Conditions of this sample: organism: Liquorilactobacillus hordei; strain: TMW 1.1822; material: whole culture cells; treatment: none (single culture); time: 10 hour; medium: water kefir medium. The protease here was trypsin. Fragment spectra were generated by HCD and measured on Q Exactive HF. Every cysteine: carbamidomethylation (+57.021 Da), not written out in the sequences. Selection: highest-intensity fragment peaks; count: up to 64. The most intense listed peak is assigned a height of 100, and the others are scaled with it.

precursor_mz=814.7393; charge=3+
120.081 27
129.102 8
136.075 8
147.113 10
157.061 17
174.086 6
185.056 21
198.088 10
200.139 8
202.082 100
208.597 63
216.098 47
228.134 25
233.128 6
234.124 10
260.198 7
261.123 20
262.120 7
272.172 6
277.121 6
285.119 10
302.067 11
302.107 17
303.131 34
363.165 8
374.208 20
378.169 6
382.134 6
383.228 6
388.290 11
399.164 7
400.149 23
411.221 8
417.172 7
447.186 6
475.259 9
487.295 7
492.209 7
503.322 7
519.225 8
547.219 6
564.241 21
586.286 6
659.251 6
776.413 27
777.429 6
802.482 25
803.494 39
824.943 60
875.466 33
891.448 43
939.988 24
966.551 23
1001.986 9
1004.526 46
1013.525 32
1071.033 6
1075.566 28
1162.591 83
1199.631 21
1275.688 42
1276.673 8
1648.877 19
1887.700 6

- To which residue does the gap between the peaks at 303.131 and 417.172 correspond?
  The difference is 114.041, which corresponds to asparagine (N), residue mass 114.043.

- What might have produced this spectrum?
  SNTNFETPYLISALDSADDKIK - very high, 99%

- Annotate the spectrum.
  120.081 F immonium, 129.102 y1-H2O, 136.075 Y immonium, 147.113 y1, 174.086 a2, 185.056 b2-NH3, 198.088 NT-H2O internal, 202.082 b2, 216.098 NT internal, 233.128 PY-CO internal, 234.124 NF-CO internal, 260.198 y2, 261.123 PY internal, 262.120 NF internal, 277.121 FE internal, 285.119 b3-H2O, 303.131 b3, 363.165 TNF internal, 374.208 PYL internal, 388.290 y3, 399.164 b4-H2O, 400.149 b4-NH3, 417.172 b4, 487.295 PYLI internal, 492.209 TNFE internal, 503.322 y4, 547.219 b5-NH3, 564.241 b5, 776.413 y7, 824.943 y15^2+, 875.466 y16^2+, 891.448 y8, 939.988 y17^2+, 1004.526 y9, 1013.525 y18^2+, 1075.566 y10, 1162.591 y11, 1275.688 y12, 1648.877 y15

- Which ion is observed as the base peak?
  m/z 202.082, ion b2, the first 2 residues (SN), charge 1+.

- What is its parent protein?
  Ferredoxin--NADP reductase (BSQ49_08185, A0A3Q8CM92, Liquorilactobacillus hordei), residues 200 to 221.

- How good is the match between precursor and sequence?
  With a calculated m/z of 814.7393, the error comes to -0.1 ppm.

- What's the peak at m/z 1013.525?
  Peak at m/z 1013.525, assigned y18^2+: the last 18 residues (FETPYLISALDSADDKIK), charge 2+.